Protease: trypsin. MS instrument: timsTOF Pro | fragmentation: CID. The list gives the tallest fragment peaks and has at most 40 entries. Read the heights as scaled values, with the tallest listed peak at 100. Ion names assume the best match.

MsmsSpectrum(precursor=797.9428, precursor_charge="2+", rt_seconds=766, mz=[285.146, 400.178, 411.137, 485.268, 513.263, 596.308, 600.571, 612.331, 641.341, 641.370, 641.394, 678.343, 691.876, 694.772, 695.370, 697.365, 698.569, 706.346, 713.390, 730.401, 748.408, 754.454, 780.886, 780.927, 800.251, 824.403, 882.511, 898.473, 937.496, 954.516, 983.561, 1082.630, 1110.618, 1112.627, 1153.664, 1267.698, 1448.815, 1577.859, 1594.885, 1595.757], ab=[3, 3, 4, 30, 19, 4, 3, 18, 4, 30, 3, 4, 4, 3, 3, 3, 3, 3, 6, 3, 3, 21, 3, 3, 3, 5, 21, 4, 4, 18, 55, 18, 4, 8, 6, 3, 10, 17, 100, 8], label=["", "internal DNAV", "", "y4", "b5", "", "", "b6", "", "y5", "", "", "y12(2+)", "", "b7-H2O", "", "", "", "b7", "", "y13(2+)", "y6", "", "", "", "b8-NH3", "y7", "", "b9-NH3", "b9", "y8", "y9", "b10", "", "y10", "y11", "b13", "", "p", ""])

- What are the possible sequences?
  VLDNAVTQIRPLQQ
Confidence: 99%

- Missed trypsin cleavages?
  No.

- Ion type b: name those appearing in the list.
  b5, b6, b7, b9, b10 and b13.

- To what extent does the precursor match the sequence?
  Computed m/z 797.9492, giving -8.0 ppm error.